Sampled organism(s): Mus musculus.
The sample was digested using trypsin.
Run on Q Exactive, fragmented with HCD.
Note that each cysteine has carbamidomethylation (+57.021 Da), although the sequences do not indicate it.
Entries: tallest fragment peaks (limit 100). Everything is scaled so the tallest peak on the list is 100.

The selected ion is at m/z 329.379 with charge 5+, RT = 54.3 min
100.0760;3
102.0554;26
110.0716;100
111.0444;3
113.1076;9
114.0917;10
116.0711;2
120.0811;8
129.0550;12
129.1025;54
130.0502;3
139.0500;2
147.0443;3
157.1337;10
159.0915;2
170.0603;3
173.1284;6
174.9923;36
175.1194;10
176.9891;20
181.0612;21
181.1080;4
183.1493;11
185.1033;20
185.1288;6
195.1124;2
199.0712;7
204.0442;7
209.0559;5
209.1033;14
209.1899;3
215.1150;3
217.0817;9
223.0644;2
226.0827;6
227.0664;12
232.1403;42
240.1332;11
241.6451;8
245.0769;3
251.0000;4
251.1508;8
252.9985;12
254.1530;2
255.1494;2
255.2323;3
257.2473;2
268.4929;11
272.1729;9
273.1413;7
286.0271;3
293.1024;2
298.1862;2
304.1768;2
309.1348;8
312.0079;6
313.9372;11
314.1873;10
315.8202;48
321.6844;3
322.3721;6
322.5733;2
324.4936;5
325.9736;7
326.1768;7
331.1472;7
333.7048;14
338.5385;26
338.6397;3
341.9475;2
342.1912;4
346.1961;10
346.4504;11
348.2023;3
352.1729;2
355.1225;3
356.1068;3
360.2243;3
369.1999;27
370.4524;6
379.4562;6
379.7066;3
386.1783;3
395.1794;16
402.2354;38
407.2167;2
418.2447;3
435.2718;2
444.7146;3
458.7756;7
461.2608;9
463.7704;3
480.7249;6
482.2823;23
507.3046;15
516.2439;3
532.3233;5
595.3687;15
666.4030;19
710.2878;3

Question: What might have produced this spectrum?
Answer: QDEEKPLHALLHGR (prob. 0.99)

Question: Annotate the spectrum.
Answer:
y1	175.12
y2	232.14
y3	369.20
y3^2+	185.10
y4	482.28
y4^2+	241.65
y5	595.37
y5^2+	298.19
y6	666.40
y6^2+	333.70
y7^2+	402.24
y7^3+	268.49
y8^2+	458.78
y9^2+	507.30
y9^3+	338.54
y2-NH3	215.12
y3-NH3	352.17
b2-H2O	226.08
b2-NH3	227.07
b3-H2O	355.12
b3-NH3	356.11
b8-NH3^2+	480.72
b9-NH3^2+	516.24
parent-NH3^5+	325.97
internal AL-CO	157.13
internal HA-CO	181.11
internal AL	185.13
internal HA	209.10
internal DE-CO	217.08
internal DE	245.08
internal LH	251.15
internal PLH	348.20
internal LHAL	435.27
internal PLHAL	532.32
imm(E)	102.06
imm(H)	110.07
parent-NH3^5+ 13C	326.18

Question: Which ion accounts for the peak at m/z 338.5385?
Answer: m/z 338.5385 is due to y9^3+, that is, the last 9 residues (PLHALLHGR), charge 3+.

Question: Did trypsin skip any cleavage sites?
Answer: Zero.